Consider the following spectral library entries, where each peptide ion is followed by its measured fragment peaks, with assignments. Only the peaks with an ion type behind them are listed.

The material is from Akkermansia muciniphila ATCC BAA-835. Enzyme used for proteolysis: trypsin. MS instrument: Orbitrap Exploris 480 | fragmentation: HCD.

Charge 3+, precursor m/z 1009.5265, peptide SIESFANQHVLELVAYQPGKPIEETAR
136.075:105 [immonium Y]
173.128:268 [a2]
201.123:156 [b2]
283.176:171 [internal PGK]
330.166:72 [b3]
549.302:372 [y10²⁺]
604.325:72 [y11-H2O²⁺]
604.819:121 [y11-NH3²⁺]
678.334:176 [b12²⁺]
694.860:69 [y12²⁺]
730.379:86 [y13²⁺]
734.876:122 [b13²⁺]
735.376:125 [b13²⁺ isotope]
784.408:84 [b14²⁺]
815.426:519 [y7]
942.818:85 [y25³⁺]
943.152:175 [y25³⁺ isotope]
957.519:99 [y17²⁺]
1003.850:168 [p-NH3³⁺]
1075.591:138 [y19²⁺]
1097.594:1000 [y10]
1113.532:69 [b10]
1139.612:76 [y20²⁺]
1196.639:90 [y21²⁺]
1225.652:123 [y11]
1232.151:120 [y22²⁺]
1355.659:89 [b12]
1388.723:102 [y12]
1459.755:90 [y13]
1468.741:69 [b13]
Confidence in the match: 99%

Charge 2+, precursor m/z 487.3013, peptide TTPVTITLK
129.102:355 [y1-H2O]
130.086:462 [y1-NH3]
147.113:269 [y1]
169.133:345 [internal PV-CO]
175.106:489 [a2]
197.129:171 [internal PV]
203.102:264 [b2]
298.176:163 [internal TPV]
300.155:131 [b3]
361.245:122 [y3]
377.247:84 [y7-H2O²⁺]
386.252:1000 [y7²⁺]
411.257:85 [internal PVTI]
512.311:121 [internal PVTIT]
575.376:703 [y5]
674.445:274 [y6]
771.497:938 [y7]
Confidence in the match: 99%

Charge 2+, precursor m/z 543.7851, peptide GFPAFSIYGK
120.081:415 [immonium F]
129.102:158 [y1-H2O]
136.075:41 [immonium Y]
141.102:274 [internal PA-CO]
147.113:59 [y1]
169.097:299 [internal PA]
173.129:38 [internal SI-CO]
177.102:549 [a2]
186.123:40 [y2-H2O]
201.124:37 [internal SI]
204.134:115 [y2]
205.097:79 [b2]
316.165:76 [internal FPA]
367.198:197 [y3]
403.195:86 [internal PAFS]
441.739:1000 [y8²⁺]
480.283:70 [y4]
516.281:66 [internal PAFSI]
567.313:180 [y5]
679.348:34 [internal PAFSIY]
714.381:554 [y6]
785.419:521 [y7]
882.471:393 [y8]
Confidence in the match: 99%

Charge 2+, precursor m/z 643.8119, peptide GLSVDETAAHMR
110.071:462 [immonium H]
143.118:372 [a2]
171.113:393 [b2]
175.119:704 [y1]
240.134:369 [b3-H2O]
258.144:646 [b3]
357.215:275 [b4]
585.294:232 [y5]
686.343:566 [y6]
815.381:318 [y7]
930.408:1000 [y8]
1116.508:324 [y10]
Confidence in the match: 99%

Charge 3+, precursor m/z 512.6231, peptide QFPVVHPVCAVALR
110.071:298 [immonium H]
120.081:168 [immonium F]
157.133:109 [internal AL-CO]
169.133:198 [internal PV-CO]
175.119:87 [y1]
185.129:74 [internal AL]
197.128:177 [internal PV]
237.135:106 [internal VH]
248.139:263 [a2]
258.122:91 [b2-H2O]
296.196:74 [internal PVV]
359.239:67 [y3]
414.742:185 [y8²⁺]
420.913:142 [y12³⁺]
433.256:200 [internal PVVH]
454.242:60 [b4-H2O]
483.271:185 [y9²⁺]
506.616:102 [p-H2O³⁺]
529.347:68 [y5]
553.314:107 [b5-H2O]
582.339:82 [y11²⁺]
630.865:373 [y12²⁺]
632.355:394 [y6]
731.426:143 [y7]
828.475:1000 [y8]
965.536:134 [y9]
1064.601:63 [y10]
Confidence in the match: 99%